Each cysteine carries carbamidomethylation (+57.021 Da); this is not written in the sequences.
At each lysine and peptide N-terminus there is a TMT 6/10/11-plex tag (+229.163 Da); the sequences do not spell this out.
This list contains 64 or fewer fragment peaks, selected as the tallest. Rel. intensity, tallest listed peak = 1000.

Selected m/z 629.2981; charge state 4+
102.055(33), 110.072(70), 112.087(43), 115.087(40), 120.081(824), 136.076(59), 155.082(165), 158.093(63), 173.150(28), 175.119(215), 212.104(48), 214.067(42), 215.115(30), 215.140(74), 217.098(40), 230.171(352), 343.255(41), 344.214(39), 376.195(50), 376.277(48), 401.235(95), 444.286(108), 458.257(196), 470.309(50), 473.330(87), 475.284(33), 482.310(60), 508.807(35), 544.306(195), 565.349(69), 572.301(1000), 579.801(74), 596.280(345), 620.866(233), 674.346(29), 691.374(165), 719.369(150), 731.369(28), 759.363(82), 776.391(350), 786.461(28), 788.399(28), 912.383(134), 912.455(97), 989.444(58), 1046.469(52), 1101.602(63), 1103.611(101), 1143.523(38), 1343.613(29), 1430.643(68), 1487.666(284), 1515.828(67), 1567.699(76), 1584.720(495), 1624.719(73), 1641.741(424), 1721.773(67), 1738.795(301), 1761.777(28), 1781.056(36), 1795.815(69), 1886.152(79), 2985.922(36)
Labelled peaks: 112.087: Imm-R-NH3; 120.081: Imm-F; 136.076: Imm-Y; 155.082: int(GP); 158.093: y1-NH3; 175.119: y1; 212.104: int(GPG); 215.115: y2-NH3; 230.171: cleaved tag; 344.214: b2; 376.195: y4; 401.235: b3; 458.257: b4; 544.306: a5; 572.301: b5; 596.280: y6; 691.374: a6; 719.369: b6; 759.363: b7-NH3; 776.391: b7; 912.383: y10; 912.455: b9-H2O; 1343.613: y13; 1430.643: y14; 1487.666: y15; 1567.699: y16-NH3; 1584.720: y16; 1624.719: y17-NH3; 1641.741: y17; 1721.773: y18-NH3; 1738.795: y18; 1795.815: y19
Candidate: GGGGNFGPGPGSNFR[+14.0157]GGSDGYGSGR (prob. 85%)
Modified residues: methylation on R15
Molecular formula: C103[13C]4H157N34[15N]O36
Precursor mass error: -0.1 ppm
Backbone bonds with an ion: 15 of 24
Protein: Heterogeneous nuclear ribonucleoproteins A2/B1 (HNRNPA2B1, P22626)
Residues: 214-238
Organism: Homo sapiens

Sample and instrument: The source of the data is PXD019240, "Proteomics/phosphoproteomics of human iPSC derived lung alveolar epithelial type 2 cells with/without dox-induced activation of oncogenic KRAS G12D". The sample originates from Homo sapiens. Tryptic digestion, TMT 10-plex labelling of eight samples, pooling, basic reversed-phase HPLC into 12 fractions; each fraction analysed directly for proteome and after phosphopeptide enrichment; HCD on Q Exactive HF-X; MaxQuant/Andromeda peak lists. Sample details: strain: iPSC line with NKX2-1 GFP and SFTPC tdTomato reporters; material: iPSC-derived alveolar epithelial type 2 cells; genotype: doxycycline-inducible KRAS G12D in AAVS1; extract: whole proteome; tmt mix: doxycycline vs vehicle. Protease for the digest: trypsin. Acquired on Q Exactive HF-X. These are deconvoluted peaks, so an ion of higher charge, the precursor included, can appear at its 1+ m/z.